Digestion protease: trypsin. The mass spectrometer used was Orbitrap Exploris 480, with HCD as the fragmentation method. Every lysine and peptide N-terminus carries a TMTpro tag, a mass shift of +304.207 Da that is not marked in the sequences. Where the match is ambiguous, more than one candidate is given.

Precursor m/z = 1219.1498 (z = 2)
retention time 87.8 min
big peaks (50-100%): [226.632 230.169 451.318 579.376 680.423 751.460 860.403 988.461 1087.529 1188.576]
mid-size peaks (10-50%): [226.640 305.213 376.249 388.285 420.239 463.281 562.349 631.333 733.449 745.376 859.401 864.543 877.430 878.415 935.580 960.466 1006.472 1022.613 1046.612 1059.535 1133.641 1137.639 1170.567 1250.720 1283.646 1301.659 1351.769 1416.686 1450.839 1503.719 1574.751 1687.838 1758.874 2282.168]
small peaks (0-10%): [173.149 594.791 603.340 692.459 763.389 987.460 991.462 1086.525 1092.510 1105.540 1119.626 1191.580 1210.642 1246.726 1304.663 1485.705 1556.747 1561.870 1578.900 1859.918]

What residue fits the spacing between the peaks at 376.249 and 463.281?
Subtraction gives 87.032, which matches the residue mass of serine (S) (87.032).

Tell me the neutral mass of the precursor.
Applying (m/z − 1.00728) × 2 yields 2436.285 Da.

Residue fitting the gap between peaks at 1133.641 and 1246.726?
A difference of 113.085 is observed; it matches leucine or isoleucine (L/I), residue mass 113.084.

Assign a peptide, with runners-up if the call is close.
* ASPNSDDTVLSPQELQK - 99%

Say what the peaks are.
451.32 y1, 579.38 y2, 305.21 tag ion, 1046.61 y6, 463.28 b2, 1133.64 y7, 562.35 y2-NH3, 859.40 b6-NH3, 376.25 b1, 991.46 b7, 692.46 y3, 1191.58 b9, 1304.66 b10, 1561.87 y11, 1092.51 b8, 1246.73 y8, 1210.64 parent-NH3^2

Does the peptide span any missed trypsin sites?
No missed cleavages.